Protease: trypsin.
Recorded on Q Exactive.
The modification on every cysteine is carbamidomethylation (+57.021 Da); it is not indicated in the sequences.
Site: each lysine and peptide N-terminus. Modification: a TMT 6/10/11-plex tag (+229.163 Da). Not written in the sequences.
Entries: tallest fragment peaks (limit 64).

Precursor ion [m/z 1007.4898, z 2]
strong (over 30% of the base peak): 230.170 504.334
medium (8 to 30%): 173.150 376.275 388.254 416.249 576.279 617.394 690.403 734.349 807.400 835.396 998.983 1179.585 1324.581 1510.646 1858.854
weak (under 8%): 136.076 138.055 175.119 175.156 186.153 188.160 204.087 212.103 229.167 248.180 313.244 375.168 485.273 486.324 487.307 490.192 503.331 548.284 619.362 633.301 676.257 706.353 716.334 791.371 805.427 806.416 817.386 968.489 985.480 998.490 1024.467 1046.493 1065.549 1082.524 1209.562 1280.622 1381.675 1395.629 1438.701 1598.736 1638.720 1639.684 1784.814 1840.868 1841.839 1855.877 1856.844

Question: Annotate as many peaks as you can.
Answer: 376.275 [y1 +K], 504.334 [y2 +Q], 619.362 [y3 +D], 690.403 [y4 +A], 805.427 [y5 +D], 968.489 [y6 +Y], 1082.524 [y7 +N], 1179.585 [y8 +P], 1280.622 [y9 +T], 1381.675 [y10 +T], 1438.701 [y11 +G], 1598.736 [y12 +C], 416.249 [b1 +W], 576.279 [b2 +C], 633.301 [b3 +G], 734.349 [b4 +T], 835.396 [b5 +T], 1046.493 [b7 +PN], 1209.562 [b8 +Y], 1324.581 [b9 +D], 1395.629 [b10 +A], 1510.646 [b11 +D], 486.324 [y2-H2O], 487.307 [y2-NH3], 716.334 [b4-H2O], 817.386 [b5-H2O], 388.254 [a1], 548.284 [a2], 706.353 [a4], 807.400 [a5], 998.490 [prec-H2O²⁺], 998.983 [prec-NH3²⁺], 212.103 [internal-PN], 375.168 [internal-PNY], 490.192 [internal-PNYD], 676.257 [internal-PNYDAD], 136.076 [imm(Y)], 230.170 [cleaved tag]

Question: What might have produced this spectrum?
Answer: WCGTTPNYDADQK
Est. probability: 99%

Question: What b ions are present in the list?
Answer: b1, b2, b3, b4, b5, b7, b8, b9, b10 and b11.